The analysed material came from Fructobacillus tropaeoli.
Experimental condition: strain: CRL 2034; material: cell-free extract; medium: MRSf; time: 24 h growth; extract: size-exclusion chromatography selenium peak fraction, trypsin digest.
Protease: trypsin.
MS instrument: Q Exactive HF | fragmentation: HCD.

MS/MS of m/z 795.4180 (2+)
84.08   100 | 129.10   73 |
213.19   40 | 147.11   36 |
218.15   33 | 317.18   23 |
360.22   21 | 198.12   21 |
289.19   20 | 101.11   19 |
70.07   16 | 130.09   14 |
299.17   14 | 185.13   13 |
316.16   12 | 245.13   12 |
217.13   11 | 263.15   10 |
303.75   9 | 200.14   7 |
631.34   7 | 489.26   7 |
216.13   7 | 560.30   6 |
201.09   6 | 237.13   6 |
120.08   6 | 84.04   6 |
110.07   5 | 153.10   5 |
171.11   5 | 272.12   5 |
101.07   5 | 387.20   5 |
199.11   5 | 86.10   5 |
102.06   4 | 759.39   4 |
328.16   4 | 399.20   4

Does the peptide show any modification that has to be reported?
No, there is none to report.

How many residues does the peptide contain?
Length: 16 residues.

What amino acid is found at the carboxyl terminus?
The residue is lysine (K).

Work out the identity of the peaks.
y1 (147.11), y2 (218.15), y3 (289.19), y4 (360.22), y5 (489.26), y6 (560.30), y7 (631.34), b2 (216.13), b3 (317.18), y1-H2O (129.10), y1-NH3 (130.09), y2-H2O (200.14), b2-H2O (198.12), b2-NH3 (199.11), b3-H2O (299.17), a1 (101.11), internal AE (201.09), internal PF-CO (217.13), internal PF (245.13), internal AAE (272.12), internal PFA (316.16), internal PFAA (387.20), internal AAQQ (399.20), immonium P (70.07), immonium E-H2O (84.04), immonium K-NH3 (84.08), immonium Q (101.07), immonium E (102.06), immonium F (120.08)

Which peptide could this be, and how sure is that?
KSTPFAAQQAAEAAAK, very high

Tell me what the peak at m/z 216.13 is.
m/z 216.13 is assigned as b2, that is, the first 2 residues (KS), charge 1+.

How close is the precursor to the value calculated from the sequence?
Error in ppm: +0.3 (calculated m/z 795.4177).

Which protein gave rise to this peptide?
Small ribosomal subunit protein uS11 (rpsK, A0A3F3H9W2), residues 56 to 71.

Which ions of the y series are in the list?
y1, y2, y3, y4, y5, y6 and y7.